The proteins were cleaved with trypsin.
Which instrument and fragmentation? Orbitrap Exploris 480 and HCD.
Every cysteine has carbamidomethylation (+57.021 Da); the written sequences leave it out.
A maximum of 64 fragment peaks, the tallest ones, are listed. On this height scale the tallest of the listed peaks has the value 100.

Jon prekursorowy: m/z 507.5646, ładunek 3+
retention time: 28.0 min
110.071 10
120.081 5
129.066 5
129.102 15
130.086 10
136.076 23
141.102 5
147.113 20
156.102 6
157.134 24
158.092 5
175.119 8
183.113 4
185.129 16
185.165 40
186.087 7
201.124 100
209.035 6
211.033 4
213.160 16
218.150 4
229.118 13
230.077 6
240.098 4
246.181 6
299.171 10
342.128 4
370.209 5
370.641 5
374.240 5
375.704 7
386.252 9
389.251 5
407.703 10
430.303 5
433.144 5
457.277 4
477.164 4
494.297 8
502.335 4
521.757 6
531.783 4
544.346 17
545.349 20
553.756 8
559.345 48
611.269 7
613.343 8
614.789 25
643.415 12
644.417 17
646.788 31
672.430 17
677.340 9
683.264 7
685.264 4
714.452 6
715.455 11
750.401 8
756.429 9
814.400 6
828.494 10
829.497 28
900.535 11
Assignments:
110.071: imm H
136.076: imm Y
158.092: y1-17
175.119: y1
201.124: a2
229.118: b2
375.704: y6-64(2+)
407.703: y6(2+)
521.757: y8-64(2+)
553.756: y8(2+)
611.269: y9(2+)
613.343: y5-64
614.789: y10-64(2+)
646.788: y10(2+)
677.340: y5
750.401: y6-64
814.400: y6
Peptide candidates: {"DIADYEHNQLM(+15.99)R": 0.99}
Modifications: oxidation on M11
Error: -0.4 ppm
Explained intensity: 36%
Bond coverage: 6 of 11
Observed mass: 1519.672 Da
Order not fixed by the main ion series: D1-I2, Y5-E6, N8-M11
Apparently also in the isolation window: LANAVGIGAVK (2+, m/z 506.81): y1 147.113, b2 185.129, y2 246.181, b3 299.171, b4 370.209, y4 374.240, y6 544.346, y7 643.415, y8 714.452, y9 828.494